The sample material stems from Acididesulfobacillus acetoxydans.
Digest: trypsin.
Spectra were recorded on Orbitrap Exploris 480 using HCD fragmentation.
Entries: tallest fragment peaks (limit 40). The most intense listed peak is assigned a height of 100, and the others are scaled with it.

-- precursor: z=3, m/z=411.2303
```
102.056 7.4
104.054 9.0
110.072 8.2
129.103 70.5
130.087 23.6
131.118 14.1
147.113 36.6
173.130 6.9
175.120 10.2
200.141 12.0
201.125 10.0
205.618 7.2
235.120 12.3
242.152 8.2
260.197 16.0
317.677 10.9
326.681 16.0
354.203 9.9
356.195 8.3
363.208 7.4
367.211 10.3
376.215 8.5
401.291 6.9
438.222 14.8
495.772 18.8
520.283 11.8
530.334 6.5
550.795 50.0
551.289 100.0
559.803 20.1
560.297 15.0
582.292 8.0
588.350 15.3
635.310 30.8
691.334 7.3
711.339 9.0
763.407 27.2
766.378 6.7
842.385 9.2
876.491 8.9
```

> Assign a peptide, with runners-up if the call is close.
IQNLKDEMLK, 0.99

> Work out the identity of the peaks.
[(102.056, "imm E"), (104.054, "imm M"), (129.103, "y1-H2O"), (130.087, "y1-NH3"), (147.113, "y1"), (242.152, "b2"), (260.197, "y2"), (356.195, "b3"), (495.772, "y8^2+"), (520.283, "y4"), (550.795, "y9-H2O^2+"), (551.289, "y9-NH3^2+"), (559.803, "y9^2+"), (635.310, "y5"), (763.407, "y6"), (876.491, "y7")]

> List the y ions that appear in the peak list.
y1, y2, y4, y5, y6, y7, y8 and y9.

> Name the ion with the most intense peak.
The signal at m/z 551.289 corresponds to y9-NH3^2+, namely the last 9 residues (QNLKDEMLK), charge 2+ after loss of ammonia.

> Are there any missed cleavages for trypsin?
Missed cleavages: 1; C-terminal to K5.

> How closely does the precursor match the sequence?
The theoretical m/z is 411.2287, which gives an error of +3.9 ppm.